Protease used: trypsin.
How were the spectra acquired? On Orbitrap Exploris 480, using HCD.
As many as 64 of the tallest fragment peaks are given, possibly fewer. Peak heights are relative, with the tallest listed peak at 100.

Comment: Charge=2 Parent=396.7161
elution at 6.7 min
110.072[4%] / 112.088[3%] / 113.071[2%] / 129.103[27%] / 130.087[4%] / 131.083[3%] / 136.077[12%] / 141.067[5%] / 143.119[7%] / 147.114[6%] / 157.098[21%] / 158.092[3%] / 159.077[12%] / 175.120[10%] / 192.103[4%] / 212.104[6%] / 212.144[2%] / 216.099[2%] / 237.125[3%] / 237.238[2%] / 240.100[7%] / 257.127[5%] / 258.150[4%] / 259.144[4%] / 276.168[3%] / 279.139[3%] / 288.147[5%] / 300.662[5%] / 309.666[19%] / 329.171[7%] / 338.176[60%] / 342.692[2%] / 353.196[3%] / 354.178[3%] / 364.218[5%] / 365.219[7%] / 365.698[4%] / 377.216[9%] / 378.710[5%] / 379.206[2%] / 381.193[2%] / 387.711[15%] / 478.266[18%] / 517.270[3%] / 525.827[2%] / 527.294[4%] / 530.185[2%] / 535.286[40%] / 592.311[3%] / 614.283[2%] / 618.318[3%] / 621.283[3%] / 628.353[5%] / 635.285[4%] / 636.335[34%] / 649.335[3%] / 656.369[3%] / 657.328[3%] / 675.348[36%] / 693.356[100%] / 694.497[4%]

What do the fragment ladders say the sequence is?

Taking the precursor at m/z 396.7161 with its charge of 2+, we get a neutral mass of 791.418 Da.

Stepping through the y ions from the C-terminus, beginning from water plus a proton (19.018):
y1 175.120: +156.102 = R
y2 276.168: +101.048 = T
y3 377.216: +101.048 = T
y4 478.266: +101.050 = T
y5 535.286: +57.020 = G
y6 636.335: +101.049 = T
y7 693.356: +57.021 = G
Beyond the last y ion, up to the whole peptide (MH+): 99.07 = V

Start at 1.007 (a proton) and follow the b series from the N-terminus:
b? 157.098: +156.091 = perhaps R, or G + V (order unknown)
b? 258.150: +101.052 = T
b? 618.318: +360.168 = a gap (residues unknown)
Remaining mass between the last b ion and MH+ - H2O: 156.10 = R

The matched peptide is VGTGTTTR, calculated mass 791.414 Da.

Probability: 99%
Peak labels: {"y1": 175.12, "y2": 276.17, "y3": 377.22, "y4": 478.27, "y5": 535.29, "y6": 636.34, "y7": 693.36, "b2": 157.10, "b3": 258.15, "b7": 618.32, "y1-17": 158.09, "y2-17": 259.14, "y6-18(2+)": 309.67, "y7-18": 675.35, "y7-18(2+)": 338.18, "a2": 129.10, "precursor-18(2+)": 387.71, "internal-GT-28": 131.08, "internal-GT-18": 141.07, "internal-GT": 159.08, "internal-GTG": 216.10, "immonium R-17": 112.09}